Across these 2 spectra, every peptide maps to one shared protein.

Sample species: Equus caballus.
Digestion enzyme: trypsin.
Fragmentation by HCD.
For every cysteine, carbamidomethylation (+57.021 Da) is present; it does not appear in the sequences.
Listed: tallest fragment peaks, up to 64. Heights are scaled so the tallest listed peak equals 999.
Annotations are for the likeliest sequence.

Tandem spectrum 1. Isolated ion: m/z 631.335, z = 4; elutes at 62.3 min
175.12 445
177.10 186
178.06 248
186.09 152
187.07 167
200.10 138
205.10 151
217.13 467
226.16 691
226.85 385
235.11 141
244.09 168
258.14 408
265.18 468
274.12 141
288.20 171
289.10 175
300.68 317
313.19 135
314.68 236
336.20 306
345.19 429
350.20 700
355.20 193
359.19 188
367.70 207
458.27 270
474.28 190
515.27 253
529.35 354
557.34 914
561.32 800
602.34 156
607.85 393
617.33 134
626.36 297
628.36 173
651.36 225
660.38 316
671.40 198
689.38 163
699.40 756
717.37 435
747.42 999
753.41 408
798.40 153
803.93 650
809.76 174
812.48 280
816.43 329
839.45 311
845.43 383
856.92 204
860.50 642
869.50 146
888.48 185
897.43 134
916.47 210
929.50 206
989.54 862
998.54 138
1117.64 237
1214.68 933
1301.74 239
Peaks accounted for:
| m/z | ion |
|---|---|
| 175.12 | y1 +R |
| 288.20 | y2 +L |
| 474.28 | y3 +W |
| 561.32 | y4 +S |
| 660.38 | y5 +V |
| 747.42 | y6 +S |
| 860.50 | y7 +I |
| 989.54 | y8 +E |
| 1117.64 | y9 +K |
| 1214.68 | y10 +P |
| 607.85 | y10(2+) |
| 651.36 | y11(2+) +S |
| 753.41 | y13(2+) +GF |
| 803.93 | y14(2+) +T |
| 839.45 | y15(2+) +A |
| 345.19 | b3 +TSR |
| 458.27 | b4 +L |
| 557.34 | b5 +V |
| 717.37 | b6 +C |
| 359.19 | b6(2+) |
| 845.43 | b7 +Q |
| 916.47 | b8 +A |
| 529.35 | a5 |
| 689.38 | a6 |
| 888.48 | a8 |
| 177.10 | GF-28 internal |
| 200.10 | QA internal |
| 205.10 | GF internal |
| 226.16 | PK internal |
| 235.11 | FS internal |
| 274.12 | SW internal |
| 289.10 | CQ internal |
| 313.19 | SPK internal |
| 355.20 | PKE internal |
Candidate sequences:
1) TSRLVCQATGFSPKEISVSWLR (confidence 99%)

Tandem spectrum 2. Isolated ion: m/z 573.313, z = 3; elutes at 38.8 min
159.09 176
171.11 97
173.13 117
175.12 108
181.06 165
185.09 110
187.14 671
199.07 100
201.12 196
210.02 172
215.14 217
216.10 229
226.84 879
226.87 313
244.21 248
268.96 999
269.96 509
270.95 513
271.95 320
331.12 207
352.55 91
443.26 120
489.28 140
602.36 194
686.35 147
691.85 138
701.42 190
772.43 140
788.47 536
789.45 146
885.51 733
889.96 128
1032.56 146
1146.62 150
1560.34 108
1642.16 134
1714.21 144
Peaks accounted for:
| m/z | ion |
|---|---|
| 489.28 | y4 |
| 602.36 | y5 +L |
| 701.42 | y6 +V |
| 788.47 | y7 +S |
| 885.51 | y8 +P |
| 443.26 | y8(2+) |
| 1146.62 | y10 +NF |
| 216.10 | b2 +SQ |
| 331.12 | b3 +D |
| 686.35 | b6 +IKN |
| 199.07 | b2-17 |
Candidate sequences:
1) SQDIKNFPSVLREGK (confidence 99%)

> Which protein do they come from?
Ig mu chain C region (IGHM, A0A3Q2H908).

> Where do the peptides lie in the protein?
SQDIKNFPSVLREGK (181-195), TSRLVCQATGFSPKEISVSWLR (256-277).

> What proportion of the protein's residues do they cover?
They account for 37 of the protein's 601 residues (6%).